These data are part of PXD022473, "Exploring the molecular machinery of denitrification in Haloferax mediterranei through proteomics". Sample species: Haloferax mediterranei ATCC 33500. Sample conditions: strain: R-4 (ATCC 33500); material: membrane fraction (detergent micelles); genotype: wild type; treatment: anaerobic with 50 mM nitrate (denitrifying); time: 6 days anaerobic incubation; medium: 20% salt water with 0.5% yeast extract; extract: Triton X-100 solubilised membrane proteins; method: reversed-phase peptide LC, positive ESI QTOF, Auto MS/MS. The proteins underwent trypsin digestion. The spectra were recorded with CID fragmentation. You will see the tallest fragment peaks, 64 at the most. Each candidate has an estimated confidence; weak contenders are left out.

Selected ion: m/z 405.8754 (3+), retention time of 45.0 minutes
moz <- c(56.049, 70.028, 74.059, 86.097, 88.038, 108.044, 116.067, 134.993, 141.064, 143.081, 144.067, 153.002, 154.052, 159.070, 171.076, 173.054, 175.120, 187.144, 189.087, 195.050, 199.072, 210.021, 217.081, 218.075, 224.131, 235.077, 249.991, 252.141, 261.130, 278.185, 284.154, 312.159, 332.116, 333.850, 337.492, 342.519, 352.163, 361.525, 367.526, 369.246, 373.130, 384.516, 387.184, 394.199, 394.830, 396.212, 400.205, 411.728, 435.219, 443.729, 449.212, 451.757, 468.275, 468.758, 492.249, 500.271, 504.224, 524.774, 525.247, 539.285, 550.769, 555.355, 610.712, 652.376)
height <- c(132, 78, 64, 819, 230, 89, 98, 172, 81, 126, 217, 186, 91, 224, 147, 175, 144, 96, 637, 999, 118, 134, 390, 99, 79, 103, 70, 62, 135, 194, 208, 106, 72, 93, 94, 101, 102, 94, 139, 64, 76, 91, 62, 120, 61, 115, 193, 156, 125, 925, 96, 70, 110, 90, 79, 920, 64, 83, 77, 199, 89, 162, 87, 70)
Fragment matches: 175.120 y(1) +R, 652.376 y(5), 443.729 y(7)++ +SM[+15.9949], 500.271 y(8)++ +L, 333.850 y(8)+++, 217.081 b(2) +DT, 411.728 y(7)-CH4SO++, 435.219 y(7)-NH3++, 468.275 y(8)-CH4SO++, 199.072 b(2)-H2O, 312.159 b(3)-H2O, 88.038 a(1), 189.087 a(2), 400.205 precursor-NH3+++, 74.059 immonium T, 86.097 immonium L/I
Proposed peptides: {"DTLSM[+15.9949]LNIHR": "probable, 85%"}
Monoisotopic mass: 1214.6078 Da
Precursor error: -2.8 ppm
Matched intensity: 45%
Bonds covered: 4 of 9
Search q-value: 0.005
Taxon: Haloferax mediterranei